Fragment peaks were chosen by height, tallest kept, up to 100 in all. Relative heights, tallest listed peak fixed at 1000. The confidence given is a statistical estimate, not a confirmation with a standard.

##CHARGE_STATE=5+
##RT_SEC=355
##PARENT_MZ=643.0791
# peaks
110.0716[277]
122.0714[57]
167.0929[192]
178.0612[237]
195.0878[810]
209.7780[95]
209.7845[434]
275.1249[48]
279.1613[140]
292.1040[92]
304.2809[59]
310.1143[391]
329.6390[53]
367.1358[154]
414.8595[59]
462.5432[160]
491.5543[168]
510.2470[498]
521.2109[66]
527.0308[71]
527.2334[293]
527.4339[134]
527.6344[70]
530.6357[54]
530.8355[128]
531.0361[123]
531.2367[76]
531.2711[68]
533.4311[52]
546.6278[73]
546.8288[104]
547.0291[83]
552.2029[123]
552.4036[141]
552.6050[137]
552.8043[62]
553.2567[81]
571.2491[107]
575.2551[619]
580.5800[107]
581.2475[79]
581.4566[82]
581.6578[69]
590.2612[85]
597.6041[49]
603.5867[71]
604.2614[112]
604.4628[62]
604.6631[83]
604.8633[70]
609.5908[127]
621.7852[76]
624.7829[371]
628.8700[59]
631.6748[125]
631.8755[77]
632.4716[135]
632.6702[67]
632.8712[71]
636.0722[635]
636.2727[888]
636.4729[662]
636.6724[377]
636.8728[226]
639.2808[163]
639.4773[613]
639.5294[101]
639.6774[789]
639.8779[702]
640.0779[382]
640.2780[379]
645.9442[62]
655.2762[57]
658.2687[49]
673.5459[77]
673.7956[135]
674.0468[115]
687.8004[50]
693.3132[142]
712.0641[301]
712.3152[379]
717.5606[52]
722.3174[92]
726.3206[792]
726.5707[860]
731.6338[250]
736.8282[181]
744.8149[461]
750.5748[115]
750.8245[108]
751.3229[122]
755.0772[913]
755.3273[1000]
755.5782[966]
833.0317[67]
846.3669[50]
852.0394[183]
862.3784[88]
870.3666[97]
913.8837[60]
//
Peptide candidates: {"GHDGPGHGGGGHRGHDGGHSHGGDMSNRPVC[Carbamidomethyl]R": "90%"}
Modifications: carbamidomethylation on C31
Formula: C125H187N55O43S2
Mass error: +0.4 ppm
Protein: Serine/threonine-protein phosphatase 1 regulatory subunit 10 (PPP1R10, Q96QC0)
Observed mass: 3210.359 Da
Fragment matches: 110.0716 imm(H); 167.0929 a2; 195.0878 b2; 292.1040 b3-H2O; 310.1143 b3; 329.6390 b7^2; 367.1358 b4; 462.5432 y12^3; 491.5543 y13^3; 510.2470 y8^2; 521.2109 b6; 531.2711 y4; 575.2551 y16^3; 580.5800 b19^3; 590.2612 b13^2; 604.2614 y30^5; 604.4628 y30^5 M+1; 604.6631 y30^5 M+2; 604.8633 y30^5 M+3; 609.5908 b20^3; 624.7829 y11^2; 631.6748 y31^5; 631.8755 y31^5 M+1; 639.4773 prec-H2O^5; 639.6774 prec-NH3^5; 639.8779 prec-NH3^5 M+1; 640.0779 prec-NH3^5 M+2; 640.2780 prec-NH3^5 M+3; 655.2762 b21^3; 658.2687 b7; 693.3132 y12^2; 731.6338 b24^3; 736.8282 y13^2; 744.8149 b16^2; 833.0317 y24^3; 852.0394 y25^3; 862.3784 y16^2; 870.3666 b19^2; 913.8837 b20^2

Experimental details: This one is from Homo sapiens. The sample: strain: U2OS; material: cells; extract: SUMO-modified peptides enriched; method: Q Exactive HF, fractionated; fraction: fraction 3. The enzyme used for digestion was trypsin. The fragments were produced by HCD.